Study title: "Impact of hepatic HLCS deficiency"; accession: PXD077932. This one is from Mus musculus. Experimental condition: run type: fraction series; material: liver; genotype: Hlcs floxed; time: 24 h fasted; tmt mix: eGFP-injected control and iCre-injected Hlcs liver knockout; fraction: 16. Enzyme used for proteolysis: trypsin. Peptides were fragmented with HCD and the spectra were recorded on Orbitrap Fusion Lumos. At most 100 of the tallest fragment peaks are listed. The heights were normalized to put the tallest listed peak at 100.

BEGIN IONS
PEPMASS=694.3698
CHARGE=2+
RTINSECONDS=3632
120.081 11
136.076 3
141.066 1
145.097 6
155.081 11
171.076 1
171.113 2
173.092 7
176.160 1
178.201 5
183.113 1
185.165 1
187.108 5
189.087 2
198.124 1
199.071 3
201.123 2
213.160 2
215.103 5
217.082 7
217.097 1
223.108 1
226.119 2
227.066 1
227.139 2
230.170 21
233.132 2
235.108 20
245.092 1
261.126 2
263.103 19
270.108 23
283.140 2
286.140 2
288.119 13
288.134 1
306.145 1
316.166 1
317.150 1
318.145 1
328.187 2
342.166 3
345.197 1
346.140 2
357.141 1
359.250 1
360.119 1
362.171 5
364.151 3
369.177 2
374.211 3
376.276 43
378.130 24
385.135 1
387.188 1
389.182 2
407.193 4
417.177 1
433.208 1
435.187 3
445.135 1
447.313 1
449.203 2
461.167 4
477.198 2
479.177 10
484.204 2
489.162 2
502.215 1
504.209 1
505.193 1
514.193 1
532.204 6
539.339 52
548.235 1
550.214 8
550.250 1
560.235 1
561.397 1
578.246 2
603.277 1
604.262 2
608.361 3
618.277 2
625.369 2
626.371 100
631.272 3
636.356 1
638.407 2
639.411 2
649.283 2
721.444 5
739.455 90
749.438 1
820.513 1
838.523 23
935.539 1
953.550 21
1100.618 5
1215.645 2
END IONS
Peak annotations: 120.08 (F immonium), 136.08 (Y immonium), 145.10 (a(2)+), 155.08 (b(2)-H2O+), 173.09 (b(2)+), 183.11 (LS-H2O internal), 185.17 (VL-CO internal), 187.11 (DV-CO internal), 189.09 (TD-CO internal), 199.07 (TD-H2O internal), 201.12 (LS internal), 213.16 (VL internal), 215.10 (DV internal), 217.08 (TD internal), 230.17 (cleaved tag), 235.11 (DF-CO internal), 263.10 (DF internal), 270.11 (b(3)-H2O+), 288.12 (b(3)+), 328.19 (DVL internal), 346.14 (TDF-H2O internal), 359.25 (y(1)-NH3+), 362.17 (FDV internal), 364.15 (TDF internal), 376.28 (y(1)+), 378.13 (DFD internal), 407.19 (a(4)+), 417.18 (b(4)-H2O+), 435.19 (b(4)+), 477.20 (DFDV internal), 479.18 (TDFD internal), 532.20 (b(5)-H2O+), 539.34 (y(2)+), 550.21 (b(5)+), 608.36 (y(3)-H2O+), 626.37 (y(3)+), 631.27 (b(6)-H2O+), 649.28 (b(6)+), 721.44 (y(4)-H2O+), 739.46 (y(4)+), 820.51 (y(5)-H2O+), 838.52 (y(5)+), 935.54 (y(6)-H2O+), 953.55 (y(6)+), 1100.62 (y(7)+), 1215.65 (y(8)+)
Call: ATDFDVLSYK[TMT6plex]
Confidence: 99%
Lower-ranked matches: none
PTMs: a TMT 6/10/11-plex tag on K10 | Formula: C61[13C]4H99N12[15N]O20 | Precursor error: +1.2 ppm | Bonds covered: 8 of 9 | Species: Mus musculus | Measured neutral mass: 1386.725 Da | Order taken from the database: A1-T2